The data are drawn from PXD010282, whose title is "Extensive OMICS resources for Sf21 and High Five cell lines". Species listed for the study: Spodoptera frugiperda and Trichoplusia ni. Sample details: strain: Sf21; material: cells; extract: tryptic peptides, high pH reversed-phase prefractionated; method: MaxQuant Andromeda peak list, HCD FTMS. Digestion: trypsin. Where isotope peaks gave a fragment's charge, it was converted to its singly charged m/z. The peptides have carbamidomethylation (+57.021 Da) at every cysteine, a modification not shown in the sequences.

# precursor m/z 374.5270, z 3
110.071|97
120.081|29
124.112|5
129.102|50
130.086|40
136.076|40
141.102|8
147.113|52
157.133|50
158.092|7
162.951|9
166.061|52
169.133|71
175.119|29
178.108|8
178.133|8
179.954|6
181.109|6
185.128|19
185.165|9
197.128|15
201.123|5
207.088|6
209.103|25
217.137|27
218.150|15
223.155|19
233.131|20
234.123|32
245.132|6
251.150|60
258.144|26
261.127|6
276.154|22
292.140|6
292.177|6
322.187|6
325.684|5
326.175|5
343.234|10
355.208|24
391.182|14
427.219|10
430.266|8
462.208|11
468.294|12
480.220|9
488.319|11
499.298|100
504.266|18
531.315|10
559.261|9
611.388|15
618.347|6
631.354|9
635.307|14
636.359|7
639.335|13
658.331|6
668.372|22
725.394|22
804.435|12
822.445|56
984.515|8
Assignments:
y1	147.11
y2	218.15
y3	355.21
y3^2	178.11
y4	468.29
y5	631.35
b2	261.13
y1-18	129.10
y1-17	130.09
y2-17	201.12
b2-64	197.13
b4-64	427.22
a2	233.13
int. LHA	322.19
immonium H	110.07
immonium Y	136.08
Proposed peptide: M(ox)LETYLHAK
Estimated probability: 99%
Chemical formula: C50H80N12O15S | Calculated mass: 1120.5587 Da | Bonds covered: 6 of 8 | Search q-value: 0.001 | Precursor neutral mass: 1120.559 Da